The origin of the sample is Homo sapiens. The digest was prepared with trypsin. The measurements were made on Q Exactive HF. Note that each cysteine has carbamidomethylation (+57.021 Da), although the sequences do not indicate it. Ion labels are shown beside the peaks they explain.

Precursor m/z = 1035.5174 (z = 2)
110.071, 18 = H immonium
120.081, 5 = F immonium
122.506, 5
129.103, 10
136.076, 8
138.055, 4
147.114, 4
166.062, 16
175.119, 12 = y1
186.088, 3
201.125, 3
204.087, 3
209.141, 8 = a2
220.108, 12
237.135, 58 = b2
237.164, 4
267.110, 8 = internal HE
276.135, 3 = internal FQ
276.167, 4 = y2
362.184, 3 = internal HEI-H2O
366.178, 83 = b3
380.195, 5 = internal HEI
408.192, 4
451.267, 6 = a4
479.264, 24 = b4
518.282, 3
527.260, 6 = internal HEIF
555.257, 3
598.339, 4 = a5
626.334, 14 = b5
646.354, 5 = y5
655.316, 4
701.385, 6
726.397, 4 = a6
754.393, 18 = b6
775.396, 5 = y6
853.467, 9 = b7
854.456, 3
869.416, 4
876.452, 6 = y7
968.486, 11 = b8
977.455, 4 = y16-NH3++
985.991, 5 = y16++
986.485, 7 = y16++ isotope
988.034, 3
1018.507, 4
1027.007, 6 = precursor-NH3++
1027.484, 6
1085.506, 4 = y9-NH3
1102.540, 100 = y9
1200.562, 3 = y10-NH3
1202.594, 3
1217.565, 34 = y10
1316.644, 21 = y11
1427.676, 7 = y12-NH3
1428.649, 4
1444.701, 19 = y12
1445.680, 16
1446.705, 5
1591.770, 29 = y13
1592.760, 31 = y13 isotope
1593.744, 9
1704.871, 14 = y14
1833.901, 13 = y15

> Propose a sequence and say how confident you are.
VHEIFQVDPETEQEITR
Est. probability: 99%
Close rivals: nothing close

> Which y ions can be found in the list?
y1, y2, y5, y6, y7, y9, y10, y11, y12, y13, y14, y15 and y16.

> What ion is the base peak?
Identity of m/z 1102.540: y9 - the last 9 residues (PETEQEITR), charge 1+.

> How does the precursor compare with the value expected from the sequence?
The m/z calculates to 1035.5106, so the error is +6.6 ppm.